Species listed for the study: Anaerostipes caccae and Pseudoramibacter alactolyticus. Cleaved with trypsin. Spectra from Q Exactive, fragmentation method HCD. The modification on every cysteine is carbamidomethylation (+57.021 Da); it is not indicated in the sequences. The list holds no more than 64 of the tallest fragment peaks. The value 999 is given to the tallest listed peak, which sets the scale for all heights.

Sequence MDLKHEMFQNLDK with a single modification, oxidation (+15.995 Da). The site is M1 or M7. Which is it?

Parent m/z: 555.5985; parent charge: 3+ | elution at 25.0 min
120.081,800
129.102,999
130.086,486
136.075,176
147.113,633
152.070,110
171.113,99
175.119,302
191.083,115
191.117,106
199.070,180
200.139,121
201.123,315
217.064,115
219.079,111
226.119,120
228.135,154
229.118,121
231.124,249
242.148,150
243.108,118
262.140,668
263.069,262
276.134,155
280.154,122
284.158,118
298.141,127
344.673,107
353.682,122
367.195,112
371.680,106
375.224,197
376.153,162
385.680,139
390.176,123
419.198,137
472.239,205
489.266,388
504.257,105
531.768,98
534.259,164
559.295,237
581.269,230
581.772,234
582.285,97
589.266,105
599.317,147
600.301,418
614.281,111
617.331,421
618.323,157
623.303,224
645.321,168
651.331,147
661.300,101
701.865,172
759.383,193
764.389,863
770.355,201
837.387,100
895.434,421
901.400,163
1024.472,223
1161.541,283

The observation of b(2) at 263.069, y(7) at 895.434 and y(9) at 1161.541 is consistent with M1 and inconsistent with M7. The modified site is M1, giving M[Oxidation]DLKHEMFQNLDK.

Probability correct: 99%
Assigned peaks: y(1)-H2O (129.102); y(6) (764.389); immonium F (120.081); y(2) (262.140); y(1) (147.113); y(1)-NH3 (130.086); y(7) (895.434); y(5) (617.331); y(5)-NH3 (600.301); y(4) (489.266); DL-CO internal (201.123); y(9) (1161.541); b(2) (263.069); y(9)(2+)+i (581.772); y(9)(2+) (581.269); b(5)-H2O (623.303); y(8) (1024.472); y(4)-NH3 (472.239); b(6) (770.355); y(3) (375.224); y(12)(2+) (759.383); b(2)-CH4SO (199.070); y(11)(2+) (701.865); y(10)(2+) (645.321); b(7) (901.400); b(3) (376.153); FQ internal (276.134); NL internal (228.135); y(5)-H2O (599.317); b(6)(2+) (385.680); FQN internal (390.176); NL-CO internal (200.139); DL internal (229.118); QN internal (243.108); b(4) (504.257)